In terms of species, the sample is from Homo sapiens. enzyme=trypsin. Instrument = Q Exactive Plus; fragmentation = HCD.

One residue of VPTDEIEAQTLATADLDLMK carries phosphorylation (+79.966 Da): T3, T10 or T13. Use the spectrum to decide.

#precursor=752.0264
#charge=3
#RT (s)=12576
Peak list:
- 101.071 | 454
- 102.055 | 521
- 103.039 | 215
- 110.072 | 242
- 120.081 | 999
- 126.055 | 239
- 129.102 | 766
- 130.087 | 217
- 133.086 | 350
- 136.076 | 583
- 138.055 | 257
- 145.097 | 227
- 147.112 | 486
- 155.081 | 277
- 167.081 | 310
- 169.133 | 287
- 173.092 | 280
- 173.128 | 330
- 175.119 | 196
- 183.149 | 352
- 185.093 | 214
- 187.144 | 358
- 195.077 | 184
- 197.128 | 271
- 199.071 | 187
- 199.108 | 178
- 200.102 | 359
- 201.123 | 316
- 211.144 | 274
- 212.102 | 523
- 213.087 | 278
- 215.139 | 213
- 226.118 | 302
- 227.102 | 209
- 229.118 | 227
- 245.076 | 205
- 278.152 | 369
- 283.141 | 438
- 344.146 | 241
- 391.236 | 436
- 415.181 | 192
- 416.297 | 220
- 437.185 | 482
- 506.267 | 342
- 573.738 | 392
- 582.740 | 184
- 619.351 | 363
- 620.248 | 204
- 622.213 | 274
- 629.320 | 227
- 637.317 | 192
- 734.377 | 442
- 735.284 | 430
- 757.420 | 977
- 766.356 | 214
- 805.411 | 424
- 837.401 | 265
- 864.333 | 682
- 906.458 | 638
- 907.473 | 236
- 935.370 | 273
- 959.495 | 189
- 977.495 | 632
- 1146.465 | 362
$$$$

The fragment evidence, b5 at 622.213, b6 at 735.284 and b7 at 864.333, agrees with T3 but not with T10. Take b7 at 864.333, y8 at 906.458 and y9 at 977.495: this evidence fits T3 and not T13. With the modification at T3, the peptide reads VPT[+79.9663]DEIEAQTLATADLDLMK.

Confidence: 0.98
Peak annotations:
- Q immonium, 101.071
- E immonium, 102.055
- y1-H2O, 129.102
- y1-NH3, 130.087
- y1, 147.112
- a2, 169.133
- b2, 197.128
- y2, 278.152
- DLD internal, 344.146
- y3, 391.236
- ADLD internal, 415.181
- y4, 506.267
- y5, 619.351
- b5, 622.213
- b6-H3PO4, 637.317
- y6, 734.377
- b6, 735.284
- b7-H3PO4, 766.356
- y7, 805.411
- b8-H3PO4, 837.401
- b7, 864.333
- y8, 906.458
- b8, 935.370
- y9-H2O, 959.495
- y9, 977.495
- b10-H2O, 1146.465